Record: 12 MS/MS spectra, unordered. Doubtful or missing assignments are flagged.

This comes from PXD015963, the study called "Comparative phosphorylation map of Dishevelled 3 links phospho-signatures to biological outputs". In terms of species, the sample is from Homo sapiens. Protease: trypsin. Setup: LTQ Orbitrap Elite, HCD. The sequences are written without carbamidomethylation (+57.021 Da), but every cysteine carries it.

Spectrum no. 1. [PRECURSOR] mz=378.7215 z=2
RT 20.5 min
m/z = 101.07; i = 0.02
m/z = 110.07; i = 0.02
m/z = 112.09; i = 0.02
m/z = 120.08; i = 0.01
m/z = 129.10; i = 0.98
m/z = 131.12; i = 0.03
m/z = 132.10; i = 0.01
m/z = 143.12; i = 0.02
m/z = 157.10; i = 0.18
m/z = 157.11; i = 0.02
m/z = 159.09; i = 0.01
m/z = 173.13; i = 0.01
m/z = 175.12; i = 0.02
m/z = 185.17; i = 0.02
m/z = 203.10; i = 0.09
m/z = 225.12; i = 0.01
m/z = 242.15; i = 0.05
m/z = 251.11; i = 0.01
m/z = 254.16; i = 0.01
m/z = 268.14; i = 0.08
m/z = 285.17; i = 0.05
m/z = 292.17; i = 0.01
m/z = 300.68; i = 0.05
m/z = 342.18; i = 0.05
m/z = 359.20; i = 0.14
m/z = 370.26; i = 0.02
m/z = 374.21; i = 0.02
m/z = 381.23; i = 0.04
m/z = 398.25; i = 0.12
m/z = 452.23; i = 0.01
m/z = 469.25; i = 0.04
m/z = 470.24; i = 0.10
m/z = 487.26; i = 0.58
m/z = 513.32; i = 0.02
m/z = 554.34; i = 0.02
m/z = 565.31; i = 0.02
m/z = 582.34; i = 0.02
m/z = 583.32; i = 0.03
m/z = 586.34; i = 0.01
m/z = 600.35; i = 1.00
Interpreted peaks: 203.10 = y2+ | 359.20 = y3+ | 487.26 = y4+ | 600.35 = y5+ | 300.68 = y5++ | 157.10 = b2+ | 554.34 = b5+ | 342.18 = y3-NH3+ | 469.25 = y4-H2O+ | 470.24 = y4-NH3+ | 582.34 = y5-H2O+ | 583.32 = y5-NH3+ | 292.17 = y5-NH3++ | 129.10 = a2+ | 242.15 = internal LQ | 254.16 = internal RP | 285.17 = internal QR | 398.25 = internal LQR | 101.07 = Imm-Q | 112.09 = Imm-R-NH3
Peptide call: GVLQRPS (probable)
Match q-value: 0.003
Protein: Segment polarity protein dishevelled homolog DVL-3 (DVL3, Q92997)
Position in protein: 35-41
Specificity: one end was not made by the enzyme

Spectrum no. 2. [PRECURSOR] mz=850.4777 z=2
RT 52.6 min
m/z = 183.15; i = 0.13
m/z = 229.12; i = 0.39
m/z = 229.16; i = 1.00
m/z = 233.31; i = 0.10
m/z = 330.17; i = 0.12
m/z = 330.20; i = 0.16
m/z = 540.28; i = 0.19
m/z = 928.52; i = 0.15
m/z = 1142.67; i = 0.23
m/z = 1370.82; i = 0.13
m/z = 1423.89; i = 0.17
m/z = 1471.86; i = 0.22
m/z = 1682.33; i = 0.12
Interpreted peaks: 229.16 = y2+ | 330.20 = y3+ | 1370.82 = y12+ | 1471.86 = y13+ | 229.12 = b2+ | 330.17 = b3+ | 1142.67 = y10-H2O+
Peptide call: VETPLEEAIKFLTPL (probable)
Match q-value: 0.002
Protein: N-alpha-acetyltransferase 15, NatA auxiliary subunit (NAA15, Q9BXJ9)
Position in protein: 650-664
Specificity: one end was not made by the enzyme

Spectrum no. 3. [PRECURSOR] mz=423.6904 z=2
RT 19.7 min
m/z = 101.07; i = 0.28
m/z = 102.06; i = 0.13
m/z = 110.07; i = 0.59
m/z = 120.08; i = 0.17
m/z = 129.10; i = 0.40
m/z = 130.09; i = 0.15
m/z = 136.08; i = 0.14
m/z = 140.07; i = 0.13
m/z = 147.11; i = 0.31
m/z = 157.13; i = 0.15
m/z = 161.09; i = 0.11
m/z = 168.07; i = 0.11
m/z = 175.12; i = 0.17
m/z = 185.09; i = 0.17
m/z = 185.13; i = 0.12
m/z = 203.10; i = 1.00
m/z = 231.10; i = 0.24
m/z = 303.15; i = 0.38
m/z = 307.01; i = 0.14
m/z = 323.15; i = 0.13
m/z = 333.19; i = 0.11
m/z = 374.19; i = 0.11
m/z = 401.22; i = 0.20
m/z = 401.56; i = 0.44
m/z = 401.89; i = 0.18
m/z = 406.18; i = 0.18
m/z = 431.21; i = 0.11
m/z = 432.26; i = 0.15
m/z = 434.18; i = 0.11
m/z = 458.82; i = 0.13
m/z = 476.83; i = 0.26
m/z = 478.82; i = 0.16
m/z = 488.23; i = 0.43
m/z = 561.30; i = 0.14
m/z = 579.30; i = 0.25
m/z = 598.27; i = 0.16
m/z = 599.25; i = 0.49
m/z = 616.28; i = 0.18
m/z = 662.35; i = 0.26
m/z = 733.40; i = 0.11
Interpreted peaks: 303.15 = y2+ | 374.19 = y3+ | 431.21 = y4+ | 488.23 = y5+ | 616.28 = y6+ | 231.10 = b2+ | 599.25 = y6-NH3+ | 203.10 = a2+ | 101.07 = Imm-Q | 102.06 = Imm-E | 110.07 = Imm-H | 120.08 = Imm-F
Peptide call: TEQGGAHF (secure)
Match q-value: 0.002
Protein: X-ray repair cross-complementing protein 5 (XRCC5, P13010)
Position in protein: 569-576
Specificity: one end was not made by the enzyme

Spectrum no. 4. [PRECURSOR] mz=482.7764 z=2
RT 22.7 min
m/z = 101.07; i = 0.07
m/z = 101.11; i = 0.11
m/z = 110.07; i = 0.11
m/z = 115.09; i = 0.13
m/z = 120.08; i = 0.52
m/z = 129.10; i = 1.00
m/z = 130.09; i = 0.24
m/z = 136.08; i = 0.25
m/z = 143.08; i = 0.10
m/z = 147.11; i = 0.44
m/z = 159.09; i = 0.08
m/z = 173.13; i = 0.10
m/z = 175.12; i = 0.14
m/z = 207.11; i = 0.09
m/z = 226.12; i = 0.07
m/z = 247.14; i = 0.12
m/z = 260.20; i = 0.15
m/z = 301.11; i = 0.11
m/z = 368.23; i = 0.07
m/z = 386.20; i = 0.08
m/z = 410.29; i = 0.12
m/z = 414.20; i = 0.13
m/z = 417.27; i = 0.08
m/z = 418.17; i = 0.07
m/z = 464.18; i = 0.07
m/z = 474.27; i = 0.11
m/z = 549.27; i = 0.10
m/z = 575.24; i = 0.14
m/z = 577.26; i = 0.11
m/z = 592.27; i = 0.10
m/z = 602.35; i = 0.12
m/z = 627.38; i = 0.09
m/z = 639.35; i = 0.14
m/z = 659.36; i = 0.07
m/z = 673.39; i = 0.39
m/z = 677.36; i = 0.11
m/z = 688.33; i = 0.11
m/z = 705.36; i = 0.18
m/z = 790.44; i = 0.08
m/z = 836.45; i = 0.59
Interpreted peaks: 147.11 = y1+ | 260.20 = y2+ | 602.35 = y5+ | 673.39 = y6+ | 836.45 = y7+ | 592.27 = b5+ | 705.36 = b6+ | 129.10 = y1-H2O+ | 130.09 = y1-NH3+ | 575.24 = b5-NH3+ | 688.33 = b6-NH3+ | 101.11 = a1+ | 677.36 = a6+ | 474.27 = prec-NH3++ | 301.11 = internal ADN | 414.20 = internal ADNI | 136.08 = Imm-Y
Peptide call: KYADNILK (secure)
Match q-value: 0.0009
Specificity: one end was not made by the enzyme

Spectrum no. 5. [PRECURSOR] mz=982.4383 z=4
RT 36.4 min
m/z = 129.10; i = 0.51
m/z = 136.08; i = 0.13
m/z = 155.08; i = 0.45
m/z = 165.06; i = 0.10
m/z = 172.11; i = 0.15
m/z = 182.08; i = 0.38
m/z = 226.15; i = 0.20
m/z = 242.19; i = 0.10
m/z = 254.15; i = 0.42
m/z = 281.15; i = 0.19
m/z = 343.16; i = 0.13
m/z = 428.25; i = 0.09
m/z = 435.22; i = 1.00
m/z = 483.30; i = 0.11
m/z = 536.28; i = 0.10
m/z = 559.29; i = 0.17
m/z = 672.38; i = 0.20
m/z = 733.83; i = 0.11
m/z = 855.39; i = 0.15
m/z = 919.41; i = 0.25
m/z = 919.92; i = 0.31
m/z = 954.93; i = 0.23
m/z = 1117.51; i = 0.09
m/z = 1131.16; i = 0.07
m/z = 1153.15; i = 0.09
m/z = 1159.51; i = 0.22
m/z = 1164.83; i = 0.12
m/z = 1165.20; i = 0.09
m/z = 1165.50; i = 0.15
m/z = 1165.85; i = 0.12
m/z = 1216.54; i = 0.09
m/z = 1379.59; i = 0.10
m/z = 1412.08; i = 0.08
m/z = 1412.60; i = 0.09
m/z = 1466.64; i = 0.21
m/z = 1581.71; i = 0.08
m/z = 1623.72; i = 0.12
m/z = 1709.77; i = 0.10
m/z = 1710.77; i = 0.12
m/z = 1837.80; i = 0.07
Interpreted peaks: no assignments
Peptide call: no peptide assigned

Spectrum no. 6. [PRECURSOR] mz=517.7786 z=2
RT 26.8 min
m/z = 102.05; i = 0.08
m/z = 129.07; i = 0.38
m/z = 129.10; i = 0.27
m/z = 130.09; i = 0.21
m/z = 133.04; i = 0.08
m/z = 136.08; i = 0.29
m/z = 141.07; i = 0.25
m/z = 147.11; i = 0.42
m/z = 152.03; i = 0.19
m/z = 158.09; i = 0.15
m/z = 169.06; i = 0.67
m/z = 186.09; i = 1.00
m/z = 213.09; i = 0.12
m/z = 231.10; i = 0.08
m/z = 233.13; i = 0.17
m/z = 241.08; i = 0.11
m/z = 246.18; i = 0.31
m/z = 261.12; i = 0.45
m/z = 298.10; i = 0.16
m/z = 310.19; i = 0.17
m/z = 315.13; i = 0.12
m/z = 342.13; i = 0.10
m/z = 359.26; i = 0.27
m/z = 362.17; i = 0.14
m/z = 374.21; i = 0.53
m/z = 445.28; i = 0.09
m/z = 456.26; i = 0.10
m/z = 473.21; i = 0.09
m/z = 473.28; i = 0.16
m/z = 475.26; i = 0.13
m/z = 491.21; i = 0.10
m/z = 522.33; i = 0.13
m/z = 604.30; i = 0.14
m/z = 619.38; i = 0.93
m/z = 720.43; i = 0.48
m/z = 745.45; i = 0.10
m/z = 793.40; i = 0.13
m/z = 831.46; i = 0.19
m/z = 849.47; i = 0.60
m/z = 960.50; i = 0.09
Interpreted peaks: 147.11 = y1+ | 246.18 = y2+ | 359.26 = y3+ | 522.33 = y4+ | 619.38 = y5+ | 310.19 = y5++ | 720.43 = y6+ | 849.47 = y7+ | 186.09 = b2+ | 315.13 = b3+ | 129.10 = y1-H2O+ | 130.09 = y1-NH3+ | 831.46 = y7-H2O+ | 960.50 = y8-NH3+ | 169.06 = b2-NH3+ | 298.10 = b3-NH3+ | 158.09 = a2+ | 213.09 = internal ET-H2O | 231.10 = internal ET | 233.13 = internal PY-CO | 261.12 = internal PY | 362.17 = internal TPY | 374.21 = internal PYL | 473.28 = internal PYLV | 475.26 = internal TPYL | 491.21 = internal ETPY | 102.05 = Imm-E | 136.08 = Imm-Y
Peptide call: GQETPYLVK (secure)
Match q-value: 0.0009
Protein: Segment polarity protein dishevelled homolog DVL-3 (DVL3, Q92997)
Position in protein: 12-20
Specificity: one end was not made by the enzyme

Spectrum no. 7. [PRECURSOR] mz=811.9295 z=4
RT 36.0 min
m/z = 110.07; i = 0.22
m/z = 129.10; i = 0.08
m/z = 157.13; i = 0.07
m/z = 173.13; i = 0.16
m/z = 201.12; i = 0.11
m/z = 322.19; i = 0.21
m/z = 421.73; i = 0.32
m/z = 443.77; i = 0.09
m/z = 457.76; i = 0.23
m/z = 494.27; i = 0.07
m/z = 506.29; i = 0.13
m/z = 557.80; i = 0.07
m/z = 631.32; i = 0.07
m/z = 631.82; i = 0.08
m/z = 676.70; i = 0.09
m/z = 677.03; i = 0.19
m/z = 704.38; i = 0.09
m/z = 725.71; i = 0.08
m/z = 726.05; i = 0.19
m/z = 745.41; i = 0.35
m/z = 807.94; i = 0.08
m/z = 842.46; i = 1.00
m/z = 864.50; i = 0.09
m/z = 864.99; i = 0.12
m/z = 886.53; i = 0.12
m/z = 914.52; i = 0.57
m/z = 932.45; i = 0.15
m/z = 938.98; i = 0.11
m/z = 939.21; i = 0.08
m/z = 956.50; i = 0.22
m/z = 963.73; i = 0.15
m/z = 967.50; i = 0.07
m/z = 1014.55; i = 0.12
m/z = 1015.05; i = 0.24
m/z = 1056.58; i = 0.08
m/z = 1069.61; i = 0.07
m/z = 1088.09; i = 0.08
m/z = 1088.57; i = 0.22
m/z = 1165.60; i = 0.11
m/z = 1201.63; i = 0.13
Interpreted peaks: 745.41 = y7+ | 842.46 = y8+ | 421.73 = y8++ | 956.50 = y9+ | 1165.60 = y20++ | 322.19 = b3+ | 704.38 = b6+ | 914.52 = b8+ | 457.76 = b8++ | 506.29 = b9++ | 807.94 = b14++ | 864.50 = b15++ | 1014.55 = b17++ | 676.70 = b17+++ | 725.71 = b18+++ | 1201.63 = b20++ | 129.10 = y1-H2O+ | 938.98 = y16-H2O++ | 157.13 = a2+ | 886.53 = a8+ | 173.13 = internal VT-CO | 201.12 = internal VT | 110.07 = Imm-H | 677.03 = b17+++ isotope | 726.05 = b18+++ isotope | 864.99 = b15++ isotope | 1015.05 = b17++ isotope
Peptide call: ALHPREPLPPIQQHIWNM[Oxidation]LNPPAEVTTK at M+1 (favoured); or ALHPREPLPPIQQHIWN[Deamidated]M[Oxidation]LNPPAEVTTK (outside chance)
Deamidation and a 13C precursor both add about 1 Da.
Protein: X-ray repair cross-complementing protein 5 (XRCC5, P13010)
Position in protein: 498-525

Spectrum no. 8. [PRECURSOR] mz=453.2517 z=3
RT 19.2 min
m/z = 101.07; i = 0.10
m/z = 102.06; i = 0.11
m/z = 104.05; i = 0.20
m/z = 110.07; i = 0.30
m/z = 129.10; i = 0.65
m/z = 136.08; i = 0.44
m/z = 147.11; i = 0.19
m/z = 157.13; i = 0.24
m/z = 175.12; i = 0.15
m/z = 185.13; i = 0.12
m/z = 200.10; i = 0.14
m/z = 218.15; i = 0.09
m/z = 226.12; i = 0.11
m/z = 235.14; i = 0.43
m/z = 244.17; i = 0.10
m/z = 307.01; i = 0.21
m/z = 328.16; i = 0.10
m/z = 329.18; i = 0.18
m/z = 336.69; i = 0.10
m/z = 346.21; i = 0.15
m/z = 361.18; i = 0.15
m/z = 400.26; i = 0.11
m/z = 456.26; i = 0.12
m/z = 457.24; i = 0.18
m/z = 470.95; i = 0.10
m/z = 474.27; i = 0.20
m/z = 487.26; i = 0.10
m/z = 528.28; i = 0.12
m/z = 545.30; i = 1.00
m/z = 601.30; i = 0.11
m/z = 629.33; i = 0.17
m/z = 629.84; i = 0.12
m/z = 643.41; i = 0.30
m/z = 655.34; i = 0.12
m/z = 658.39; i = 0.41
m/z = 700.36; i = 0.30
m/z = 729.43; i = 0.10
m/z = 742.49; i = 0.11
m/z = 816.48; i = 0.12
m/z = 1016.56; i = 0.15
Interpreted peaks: 147.11 = y1+ | 218.15 = y2+ | 346.21 = y3+ | 474.27 = y4+ | 545.30 = y5+ | 658.39 = y6+ | 729.43 = y7+ | 1016.56 = y10+ | 629.84 = y12++ | 629.33 = b6+ | 700.36 = b7+ | 129.10 = y1-H2O+ | 329.18 = y3-NH3+ | 456.26 = y4-H2O+ | 457.24 = y4-NH3+ | 528.28 = y5-NH3+ | 157.13 = internal AL-CO | 185.13 = internal AL | 200.10 = internal AQ | 328.16 = internal AQQ | 101.07 = Imm-Q | 102.06 = Imm-E
Peptide call: VNKAESALAQQAK (secure)
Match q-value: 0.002
Protein: Kinesin-like protein KIF2C (KIF2C, Q99661)
Position in protein: 680-692
Specificity: one end was not made by the enzyme

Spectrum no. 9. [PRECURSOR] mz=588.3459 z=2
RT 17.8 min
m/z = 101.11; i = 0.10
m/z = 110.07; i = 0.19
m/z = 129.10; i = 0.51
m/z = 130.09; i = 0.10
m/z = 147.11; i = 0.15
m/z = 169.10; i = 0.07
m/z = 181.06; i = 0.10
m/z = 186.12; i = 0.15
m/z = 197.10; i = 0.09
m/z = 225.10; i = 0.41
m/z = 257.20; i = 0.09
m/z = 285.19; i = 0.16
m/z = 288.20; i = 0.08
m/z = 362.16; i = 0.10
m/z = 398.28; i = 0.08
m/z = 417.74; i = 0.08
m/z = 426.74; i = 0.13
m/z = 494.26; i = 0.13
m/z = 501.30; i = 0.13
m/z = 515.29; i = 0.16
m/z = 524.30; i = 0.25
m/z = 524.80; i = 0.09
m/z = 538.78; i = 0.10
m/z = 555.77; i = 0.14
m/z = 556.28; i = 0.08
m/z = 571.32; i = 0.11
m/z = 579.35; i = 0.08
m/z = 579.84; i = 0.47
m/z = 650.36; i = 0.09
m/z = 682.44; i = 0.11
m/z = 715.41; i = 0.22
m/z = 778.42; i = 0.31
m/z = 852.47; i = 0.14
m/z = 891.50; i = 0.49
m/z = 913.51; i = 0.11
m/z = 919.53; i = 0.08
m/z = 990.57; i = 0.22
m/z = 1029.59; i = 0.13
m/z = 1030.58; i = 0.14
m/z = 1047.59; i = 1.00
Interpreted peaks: 147.11 = y1+ | 494.26 = y4+ | 650.36 = y5+ | 778.42 = y6+ | 891.50 = y7+ | 990.57 = y8+ | 1047.59 = y9+ | 524.30 = y9++ | 186.12 = b2+ | 285.19 = b3+ | 398.28 = b4+ | 682.44 = b6+ | 1029.59 = b9+ | 515.29 = b9++ | 129.10 = y1-H2O+ | 130.09 = y1-NH3+ | 169.10 = b2-NH3+ | 101.11 = a1+ | 257.20 = a3+ | 579.84 = prec-NH3++ | 1030.58 = b9+ isotope
Peptide call: KGVLQRPSYK (secure)
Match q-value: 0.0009
Protein: Segment polarity protein dishevelled homolog DVL-3 (DVL3, Q92997)
Position in protein: 34-43
Specificity: one end was not made by the enzyme

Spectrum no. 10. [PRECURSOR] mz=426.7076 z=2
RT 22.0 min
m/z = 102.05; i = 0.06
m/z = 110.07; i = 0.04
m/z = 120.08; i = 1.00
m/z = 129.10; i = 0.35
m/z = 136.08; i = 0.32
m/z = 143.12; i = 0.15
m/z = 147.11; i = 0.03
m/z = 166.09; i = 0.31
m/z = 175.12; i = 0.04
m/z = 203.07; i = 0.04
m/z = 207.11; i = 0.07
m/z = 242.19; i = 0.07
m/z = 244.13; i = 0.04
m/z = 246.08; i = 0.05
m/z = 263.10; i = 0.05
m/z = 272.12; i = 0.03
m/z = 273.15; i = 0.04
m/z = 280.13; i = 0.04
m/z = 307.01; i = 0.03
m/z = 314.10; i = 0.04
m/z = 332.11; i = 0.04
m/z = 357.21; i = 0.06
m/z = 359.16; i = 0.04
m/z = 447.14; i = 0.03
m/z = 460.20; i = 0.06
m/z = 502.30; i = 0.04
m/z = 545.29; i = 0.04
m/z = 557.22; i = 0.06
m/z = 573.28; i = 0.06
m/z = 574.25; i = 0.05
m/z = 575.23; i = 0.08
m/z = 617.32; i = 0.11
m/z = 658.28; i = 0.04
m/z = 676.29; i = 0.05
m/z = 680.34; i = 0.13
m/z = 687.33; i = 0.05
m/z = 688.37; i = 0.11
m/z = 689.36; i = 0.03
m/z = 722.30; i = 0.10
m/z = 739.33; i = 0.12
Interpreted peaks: 166.09 = y1+ | 280.13 = y2+ | 739.33 = y6+ | 242.19 = b2+ | 357.21 = b3+ | 573.28 = b5+ | 687.33 = b6+ | 263.10 = y2-NH3+ | 722.30 = y6-NH3+ | 545.29 = a5+ | 203.07 = internal DS | 244.13 = internal KD | 314.10 = internal DSE-H2O | 332.11 = internal DSE | 460.20 = internal KDSE | 102.05 = Imm-E | 120.08 = Imm-F
Peptide call: IKDSENF (secure)
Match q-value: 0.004
Protein: Pre-mRNA-splicing factor CWC22 homolog (CWC22, Q9HCG8)
Position in protein: 840-846
Specificity: one end was not made by the enzyme

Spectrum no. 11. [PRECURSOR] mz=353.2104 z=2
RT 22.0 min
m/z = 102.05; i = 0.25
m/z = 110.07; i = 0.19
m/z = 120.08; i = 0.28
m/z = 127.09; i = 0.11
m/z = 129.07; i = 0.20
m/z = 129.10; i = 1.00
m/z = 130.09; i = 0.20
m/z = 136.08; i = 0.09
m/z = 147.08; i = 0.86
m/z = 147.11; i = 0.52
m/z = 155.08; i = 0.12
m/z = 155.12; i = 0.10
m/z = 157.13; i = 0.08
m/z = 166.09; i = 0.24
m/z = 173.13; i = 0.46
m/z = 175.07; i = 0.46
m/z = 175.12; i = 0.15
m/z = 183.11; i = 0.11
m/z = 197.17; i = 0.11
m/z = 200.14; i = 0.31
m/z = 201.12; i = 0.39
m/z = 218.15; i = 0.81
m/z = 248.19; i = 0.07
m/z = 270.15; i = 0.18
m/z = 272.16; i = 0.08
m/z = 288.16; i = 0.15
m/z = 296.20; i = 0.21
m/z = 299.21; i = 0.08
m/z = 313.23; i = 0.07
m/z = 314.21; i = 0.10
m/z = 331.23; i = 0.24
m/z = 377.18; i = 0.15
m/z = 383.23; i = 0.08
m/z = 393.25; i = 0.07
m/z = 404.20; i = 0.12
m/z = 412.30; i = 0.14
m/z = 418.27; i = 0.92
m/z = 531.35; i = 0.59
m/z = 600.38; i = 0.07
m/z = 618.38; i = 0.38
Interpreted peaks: 147.11 = y1+ | 218.15 = y2+ | 331.23 = y3+ | 418.27 = y4+ | 531.35 = y5+ | 618.38 = y6+ | 175.07 = b2+ | 288.16 = b3+ | 129.10 = y1-H2O+ | 130.09 = y1-NH3+ | 200.14 = y2-H2O+ | 201.12 = y2-NH3+ | 313.23 = y3-H2O+ | 314.21 = y3-NH3+ | 270.15 = b3-H2O+ | 147.08 = a2+ | 272.16 = internal SLA
Peptide call: SSLSLAK (secure)
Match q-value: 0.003
Protein: Rho guanine nucleotide exchange factor 2 (ARHGEF2, Q92974)
Position in protein: 142-148

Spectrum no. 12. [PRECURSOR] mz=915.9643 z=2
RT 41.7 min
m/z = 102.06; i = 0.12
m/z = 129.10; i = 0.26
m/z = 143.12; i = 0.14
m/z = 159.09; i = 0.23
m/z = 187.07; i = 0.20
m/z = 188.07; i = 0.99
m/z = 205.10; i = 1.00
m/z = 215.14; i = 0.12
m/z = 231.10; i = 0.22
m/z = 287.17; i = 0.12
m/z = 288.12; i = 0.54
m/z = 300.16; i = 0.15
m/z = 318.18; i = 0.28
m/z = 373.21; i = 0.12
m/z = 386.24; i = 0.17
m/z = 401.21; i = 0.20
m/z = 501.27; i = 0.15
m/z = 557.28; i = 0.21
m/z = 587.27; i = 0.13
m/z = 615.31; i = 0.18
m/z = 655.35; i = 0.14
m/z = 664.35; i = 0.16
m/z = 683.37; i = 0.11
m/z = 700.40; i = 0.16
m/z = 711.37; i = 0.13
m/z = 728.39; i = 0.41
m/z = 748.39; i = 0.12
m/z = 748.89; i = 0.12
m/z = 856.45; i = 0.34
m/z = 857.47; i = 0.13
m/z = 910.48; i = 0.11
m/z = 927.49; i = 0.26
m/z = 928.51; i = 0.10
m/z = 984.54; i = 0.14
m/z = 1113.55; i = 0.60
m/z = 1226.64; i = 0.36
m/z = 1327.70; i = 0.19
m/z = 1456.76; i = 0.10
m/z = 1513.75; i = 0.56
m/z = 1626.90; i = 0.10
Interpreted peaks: 205.10 = y1+ | 318.18 = y2+ | 287.17 = b3+ | 386.24 = b4+ | 501.27 = b5+ | 615.31 = b6+ | 728.39 = b7+ | 856.45 = b8+ | 927.49 = b9+ | 1113.55 = b11+ | 557.28 = b11++ | 1226.64 = b12+ | 1327.70 = b13+ | 664.35 = b13++ | 1513.75 = b15+ | 711.37 = b7-NH3+ | 700.40 = a7+ | 187.07 = internal GE | 215.14 = internal LT | 231.10 = internal TE | 288.12 = internal TEG | 300.16 = internal GEL | 401.21 = internal GELT | 102.06 = Imm-E | 159.09 = Imm-W
Peptide call: TGKVDNIQAGELTEGIW (secure)
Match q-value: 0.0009
Protein: FACT complex subunit SSRP1 (SSRP1, Q08945)
Position in protein: 37-53
Specificity: one end was not made by the enzyme